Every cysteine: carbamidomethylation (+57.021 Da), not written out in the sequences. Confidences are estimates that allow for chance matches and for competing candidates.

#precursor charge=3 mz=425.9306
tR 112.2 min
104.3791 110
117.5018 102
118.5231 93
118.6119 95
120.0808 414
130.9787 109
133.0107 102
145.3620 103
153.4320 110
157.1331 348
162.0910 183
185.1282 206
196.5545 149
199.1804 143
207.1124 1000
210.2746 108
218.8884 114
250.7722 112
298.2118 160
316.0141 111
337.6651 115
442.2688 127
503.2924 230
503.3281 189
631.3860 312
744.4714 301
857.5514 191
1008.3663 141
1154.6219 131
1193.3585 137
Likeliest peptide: SFLALIQSIRK [strong]
Modified residues: none
Molecular formula: C59H102N16O15
Calculated monoisotopic mass: 1274.7711 Da
Explained intensity: 57%
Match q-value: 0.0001
Source protein: Microsomal triglyceride transfer protein (MTTP, A0A671WSL7)
Protein's organism: Sparus aurata
Observed mass: 1274.770 Da
Stretches of unproven order: S1-A4, S8-K11
What each peak is: y4 = 503.33 | y5 = 631.39 | y6 = 744.47 | y7 = 857.55 | a2 = 207.11 | int(LA-CO) = 157.13 | int(LA) = 185.13 | int(LAL) = 298.21 | int(LIQS) = 442.27 | imm(F) = 120.08

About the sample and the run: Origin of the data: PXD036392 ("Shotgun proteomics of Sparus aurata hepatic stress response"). Species: Sparus aurata. Sample details: material: liver; trial: overcrowding; time: 54 days. The peptides result from digestion with trypsin. The data come from Q Exactive.